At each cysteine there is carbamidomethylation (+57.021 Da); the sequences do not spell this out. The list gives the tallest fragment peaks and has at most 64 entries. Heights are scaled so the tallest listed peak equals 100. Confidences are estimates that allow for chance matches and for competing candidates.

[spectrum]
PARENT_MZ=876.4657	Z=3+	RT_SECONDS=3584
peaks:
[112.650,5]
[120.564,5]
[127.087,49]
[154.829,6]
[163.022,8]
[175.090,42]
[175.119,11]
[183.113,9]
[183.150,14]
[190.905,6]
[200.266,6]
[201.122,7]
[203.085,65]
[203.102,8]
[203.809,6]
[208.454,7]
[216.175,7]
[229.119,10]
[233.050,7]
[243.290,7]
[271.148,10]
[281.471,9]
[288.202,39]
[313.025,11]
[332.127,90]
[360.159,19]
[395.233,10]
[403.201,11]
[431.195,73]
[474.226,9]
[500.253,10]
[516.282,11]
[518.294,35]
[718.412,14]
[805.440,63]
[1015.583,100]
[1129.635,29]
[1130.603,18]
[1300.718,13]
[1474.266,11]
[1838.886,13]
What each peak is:
mz,ion
175.119,y1
288.202,y2
518.294,y4
718.412,y6
805.440,y7
1015.583,y9
203.085,b2
332.127,b3
431.195,b4
175.090,a2
403.201,a4
183.113,internal IS-18
201.122,internal IS
229.119,internal EV
360.159,internal MEV
Putative IDs:
  AMEVIPSTLAENAGLNPISTVTELR selected as M+1	0.75
  AMEVIPSTLAENAGLN[Deamidated]PISTVTELR	0.15
The 1 Da shift has two readings: isotope or deamidation.
Source protein: T-complex protein 1 subunit delta (CCT4, P50991)
Residues: 457-481
Species: Homo sapiens
Observed mass: 2626.375 Da (M+1 peak)

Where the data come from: The sample was sourced from Homo sapiens. These are HCD spectra.